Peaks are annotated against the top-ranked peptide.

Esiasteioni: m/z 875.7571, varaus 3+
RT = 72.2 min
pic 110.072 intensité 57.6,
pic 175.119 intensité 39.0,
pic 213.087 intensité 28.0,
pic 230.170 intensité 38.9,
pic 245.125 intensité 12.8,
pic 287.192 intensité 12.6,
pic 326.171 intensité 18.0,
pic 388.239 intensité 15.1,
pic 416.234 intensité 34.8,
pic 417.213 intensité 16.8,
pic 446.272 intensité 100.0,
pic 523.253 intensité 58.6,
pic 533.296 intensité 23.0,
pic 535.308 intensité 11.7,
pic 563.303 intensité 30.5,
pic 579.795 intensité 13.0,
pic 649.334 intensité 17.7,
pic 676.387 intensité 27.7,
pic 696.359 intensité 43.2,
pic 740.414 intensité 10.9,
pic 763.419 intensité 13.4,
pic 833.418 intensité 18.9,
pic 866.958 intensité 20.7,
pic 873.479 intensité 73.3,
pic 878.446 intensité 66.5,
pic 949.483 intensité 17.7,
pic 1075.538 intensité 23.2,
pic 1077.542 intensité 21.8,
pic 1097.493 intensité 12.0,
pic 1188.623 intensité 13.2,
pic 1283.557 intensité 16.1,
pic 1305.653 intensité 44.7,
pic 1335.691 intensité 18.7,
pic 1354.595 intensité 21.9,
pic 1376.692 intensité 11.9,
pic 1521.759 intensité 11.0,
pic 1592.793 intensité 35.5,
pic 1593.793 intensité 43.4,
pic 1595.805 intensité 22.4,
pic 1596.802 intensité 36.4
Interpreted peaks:
immonium H	110.072
y1	175.119
intact tag	230.170
internal PDL	326.171
b5^2+	417.213
b7^2+	523.253
b3	533.296
b8^2+	579.795
y5	649.334
b4	696.359
b5	833.418
y9	1097.493
y11	1283.557
y12	1354.595
Match: (tmt)-AMTYHPDLIAGEGEFDTELMR (secure)
Chemical formula: C112[13C]4H178N27[15N]O37S2
Error: +1.6 ppm
Matched intensity: 34%
Backbone bonds with an ion: 10 of 20
Source protein: Asparaginase (Synpcc7942_0166, Q31RX1)
Order taken from the database: A1-T3, P6-D7, G11-E12, G13-D16, T17-M20
Likely also present: (tmt)-GEFLSDAQLDALSR, 2+, precursor 875.96. Ions: b2 416.234, y4 446.272, b3 563.303, b4 676.387, b5 763.419, y8 873.479, b6 878.446, b7 949.483, y10 1075.538, b8 1077.542, y11 1188.623, b10 1305.653, y12 1335.691, b11 1376.692

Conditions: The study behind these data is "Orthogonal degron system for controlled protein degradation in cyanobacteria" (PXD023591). The sample comes from Synechococcus elongatus PCC 7942 = FACHB-805. The sample: strain: PCC 7942; method: TMT labelling, nanoLC-MS/MS Q Exactive HF-X, HCD DDA; mixed conditions: uninduced, 2 h induced, 4 h induced degron system (3 replicates each). Cleavage enzyme: trypsin.